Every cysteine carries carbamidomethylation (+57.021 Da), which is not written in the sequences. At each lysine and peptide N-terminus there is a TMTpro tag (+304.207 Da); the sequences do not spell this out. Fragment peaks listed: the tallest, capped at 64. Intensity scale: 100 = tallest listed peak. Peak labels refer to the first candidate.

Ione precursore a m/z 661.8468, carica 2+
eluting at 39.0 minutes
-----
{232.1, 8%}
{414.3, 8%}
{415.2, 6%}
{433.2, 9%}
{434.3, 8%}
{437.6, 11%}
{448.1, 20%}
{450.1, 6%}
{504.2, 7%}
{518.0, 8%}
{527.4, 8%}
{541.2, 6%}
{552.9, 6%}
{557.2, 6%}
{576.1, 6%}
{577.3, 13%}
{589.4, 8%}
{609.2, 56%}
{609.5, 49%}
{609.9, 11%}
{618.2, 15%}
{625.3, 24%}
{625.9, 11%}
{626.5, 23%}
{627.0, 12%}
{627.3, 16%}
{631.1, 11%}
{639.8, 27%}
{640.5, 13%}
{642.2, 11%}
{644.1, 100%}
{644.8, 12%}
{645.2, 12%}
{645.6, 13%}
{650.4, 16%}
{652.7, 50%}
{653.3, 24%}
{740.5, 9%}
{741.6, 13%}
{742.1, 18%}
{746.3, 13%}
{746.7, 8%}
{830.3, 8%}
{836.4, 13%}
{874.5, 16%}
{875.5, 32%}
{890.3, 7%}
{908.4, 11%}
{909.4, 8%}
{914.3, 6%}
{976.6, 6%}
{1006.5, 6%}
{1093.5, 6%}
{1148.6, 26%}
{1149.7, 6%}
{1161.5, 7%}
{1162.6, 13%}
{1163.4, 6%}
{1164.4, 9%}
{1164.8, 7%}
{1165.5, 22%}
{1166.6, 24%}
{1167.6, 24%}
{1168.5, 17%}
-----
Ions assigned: 448.1 -> y4 | 577.3 -> y5 +E | 890.3 -> y8 +AIE | 433.2 -> b1 +Q | 504.2 -> b2 +A | 875.5 -> b5 +IEE | 976.6 -> b6 +T | 1148.6 -> b8 +GD | 589.4 -> a3 | 652.7 -> p-H2O²⁺ | 1149.7 -> b8+i
Interpretation: QAIEETGDR, 99%
Modified residues: only the fixed ones; Formula: C48[13C]7H92N14[15N]2O21; Mass error: -0.6 ppm; Intensity explained: 19%; Cleavages seen: 6 of 8; Protein match: Putative transcriptional regulator (KY5_1586, A0A291Q572); Species: Streptomyces formicae

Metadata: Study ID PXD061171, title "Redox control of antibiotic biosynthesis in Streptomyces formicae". The sample comes from Streptomyces formicae. Experimental condition: material: whole-cell biomass; medium: SFM agar; time: 5 days growth. Enzymatic digestion was performed using trypsin. Spectra were acquired by CID fragmentation; the instrument was Orbitrap Eclipse. Fragments were measured at unit resolution, so match them within 0.5 m/z.